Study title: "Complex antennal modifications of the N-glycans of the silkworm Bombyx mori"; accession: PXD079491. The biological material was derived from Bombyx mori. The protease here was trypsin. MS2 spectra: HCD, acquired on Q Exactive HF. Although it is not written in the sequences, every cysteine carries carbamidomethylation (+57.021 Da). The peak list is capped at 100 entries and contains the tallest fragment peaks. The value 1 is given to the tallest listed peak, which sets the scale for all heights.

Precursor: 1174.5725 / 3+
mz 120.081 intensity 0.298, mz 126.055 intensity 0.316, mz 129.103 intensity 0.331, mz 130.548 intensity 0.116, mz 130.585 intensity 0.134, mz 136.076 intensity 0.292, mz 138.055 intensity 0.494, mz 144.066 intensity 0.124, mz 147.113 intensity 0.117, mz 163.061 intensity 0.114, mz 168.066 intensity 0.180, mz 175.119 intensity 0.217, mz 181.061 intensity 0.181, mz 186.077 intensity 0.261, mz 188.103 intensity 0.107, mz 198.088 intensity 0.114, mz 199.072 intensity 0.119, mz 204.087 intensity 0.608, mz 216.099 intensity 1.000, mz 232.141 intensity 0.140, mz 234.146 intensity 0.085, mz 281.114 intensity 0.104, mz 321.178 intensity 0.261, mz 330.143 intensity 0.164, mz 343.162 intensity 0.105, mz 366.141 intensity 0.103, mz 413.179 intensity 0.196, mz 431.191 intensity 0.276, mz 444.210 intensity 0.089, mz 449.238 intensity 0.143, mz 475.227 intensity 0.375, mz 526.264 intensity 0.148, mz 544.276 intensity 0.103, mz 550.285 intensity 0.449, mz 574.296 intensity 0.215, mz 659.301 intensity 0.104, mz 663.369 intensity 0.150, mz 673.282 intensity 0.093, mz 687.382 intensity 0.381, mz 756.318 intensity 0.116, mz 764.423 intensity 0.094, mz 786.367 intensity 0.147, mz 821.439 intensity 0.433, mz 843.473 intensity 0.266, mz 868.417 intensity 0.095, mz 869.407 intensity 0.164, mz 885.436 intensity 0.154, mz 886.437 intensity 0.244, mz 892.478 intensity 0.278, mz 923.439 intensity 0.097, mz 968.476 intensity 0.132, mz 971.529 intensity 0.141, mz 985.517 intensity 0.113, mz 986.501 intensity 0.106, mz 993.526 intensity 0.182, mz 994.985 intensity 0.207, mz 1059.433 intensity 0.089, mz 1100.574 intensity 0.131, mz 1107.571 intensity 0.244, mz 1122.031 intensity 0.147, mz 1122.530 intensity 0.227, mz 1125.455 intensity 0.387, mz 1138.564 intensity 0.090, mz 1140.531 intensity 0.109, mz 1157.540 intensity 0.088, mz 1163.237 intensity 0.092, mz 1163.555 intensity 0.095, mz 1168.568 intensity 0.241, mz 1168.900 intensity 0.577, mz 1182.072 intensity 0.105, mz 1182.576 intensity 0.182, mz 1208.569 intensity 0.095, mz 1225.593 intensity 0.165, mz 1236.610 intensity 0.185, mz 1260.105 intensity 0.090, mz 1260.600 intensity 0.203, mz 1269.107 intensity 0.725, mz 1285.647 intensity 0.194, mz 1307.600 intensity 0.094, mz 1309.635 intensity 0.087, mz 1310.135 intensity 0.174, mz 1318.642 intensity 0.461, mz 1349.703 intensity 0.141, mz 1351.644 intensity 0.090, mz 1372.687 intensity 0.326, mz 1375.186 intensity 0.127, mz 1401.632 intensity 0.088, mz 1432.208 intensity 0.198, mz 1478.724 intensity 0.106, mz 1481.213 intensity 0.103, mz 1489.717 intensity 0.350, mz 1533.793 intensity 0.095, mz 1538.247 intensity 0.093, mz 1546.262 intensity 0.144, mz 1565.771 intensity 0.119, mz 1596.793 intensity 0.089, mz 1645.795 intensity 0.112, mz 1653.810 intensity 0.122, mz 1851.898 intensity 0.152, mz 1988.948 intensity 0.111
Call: SQNTLDNLVSSSSTVHGTQSELENTAGTITQSSK
Probability: 0.99
Elemental formula: C142H237N43O61
Calculated mass: 3520.6765 Da
Mass error: +5.4 ppm
Bonds covered: 27 of 33
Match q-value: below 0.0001
Protein match: Sec20 C-terminal domain-containing protein (A0A8R2AQ86)
Location: 177-210
Species: Bombyx mori
Neutral mass: 3520.696 Da
Identified fragments: 216.099 [b2], 1269.107 [y25(2+)], 1168.900 [parent-NH3(3+)], 1318.642 [y26(2+)], 550.285 [y5], 821.439 [y8], 1489.717 [y29(2+)], 129.103 [y1-H2O], 892.478 [y9], 431.191 [b4], 321.178 [y3], 1107.571 [y11], 886.437 [b8], 1168.568 [parent-H2O(3+)], 994.985 [y19(2+)], 1260.600 [y25-NH3(2+)], 1432.208 [y28(2+)], 413.179 [b4-H2O], 1236.610 [y12], 1182.576 [y23(2+) isotope], 993.526 [y10], 1310.135 [y26-NH3(2+)], 1225.593 [y24(2+)], 330.143 [b3], 869.407 [b8-NH3], 1851.898 [y18], 663.369 [y6], 526.264 [b5-H2O], 1546.262 [y30(2+)], 449.238 [y4], 1349.703 [y13], 968.476 [b9-NH3], 1375.186 [y27(2+)], 1653.810 [y32(2+)], 1565.771 [y15], 199.072 [b2-NH3], 147.113 [y1], 756.318 [b7-NH3], 198.088 [b2-H2O], 1988.948 [y19], 188.103 [a2], 343.162 [internal LDN], 1182.072 [y23(2+)], 659.301 [b6], 544.276 [b5], 1481.213 [y29-NH3(2+)], 868.417 [b8-H2O], 764.423 [y7], 1260.105 [y25-H2O(2+)], 1138.564 [y22(2+)], 444.210 [internal NTLD], 1596.793 [y31(2+)], 1309.635 [y26-H2O(2+)], 234.146 [y2]